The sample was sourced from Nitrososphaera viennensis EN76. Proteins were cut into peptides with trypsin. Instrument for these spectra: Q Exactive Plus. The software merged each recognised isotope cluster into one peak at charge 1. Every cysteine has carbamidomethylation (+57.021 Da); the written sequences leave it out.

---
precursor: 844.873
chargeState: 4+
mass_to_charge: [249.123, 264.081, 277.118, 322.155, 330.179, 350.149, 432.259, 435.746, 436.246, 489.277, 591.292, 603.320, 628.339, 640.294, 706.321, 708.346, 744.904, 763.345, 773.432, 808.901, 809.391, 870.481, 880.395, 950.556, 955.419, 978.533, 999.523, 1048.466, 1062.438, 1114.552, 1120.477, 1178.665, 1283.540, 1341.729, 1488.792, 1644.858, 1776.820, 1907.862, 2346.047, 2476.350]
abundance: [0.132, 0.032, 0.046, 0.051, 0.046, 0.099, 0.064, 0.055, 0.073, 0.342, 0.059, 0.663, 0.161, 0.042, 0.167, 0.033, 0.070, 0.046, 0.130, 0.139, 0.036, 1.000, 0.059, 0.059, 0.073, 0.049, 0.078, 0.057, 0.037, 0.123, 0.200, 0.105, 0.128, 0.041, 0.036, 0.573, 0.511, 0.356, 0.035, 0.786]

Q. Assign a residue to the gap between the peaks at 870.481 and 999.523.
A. Delta = 129.042; match: glutamate (E) (residue mass 129.043).

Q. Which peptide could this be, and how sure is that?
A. FEKWDGPMEYWMCTTGDKDEPGINGGLSR
Chance of being right: 0.99

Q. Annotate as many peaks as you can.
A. [(249.123, "a2"), (277.118, "b2"), (322.155, "internal YW-CO"), (350.149, "internal YW"), (432.259, "y4"), (435.746, "y9++"), (489.277, "y5"), (591.292, "b4"), (603.320, "y6"), (706.321, "b5"), (763.345, "b6"), (773.432, "y8"), (808.901, "y16++"), (870.481, "y9"), (880.395, "y17-NH3++"), (999.523, "y10"), (1114.552, "y11"), (1120.477, "b9"), (1283.540, "b10"), (1776.820, "y17"), (1907.862, "y18")]

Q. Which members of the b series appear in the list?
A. b2, b4, b5, b6, b9 and b10.

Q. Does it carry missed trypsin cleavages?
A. The number of missed sites is 2: after K3 and K18.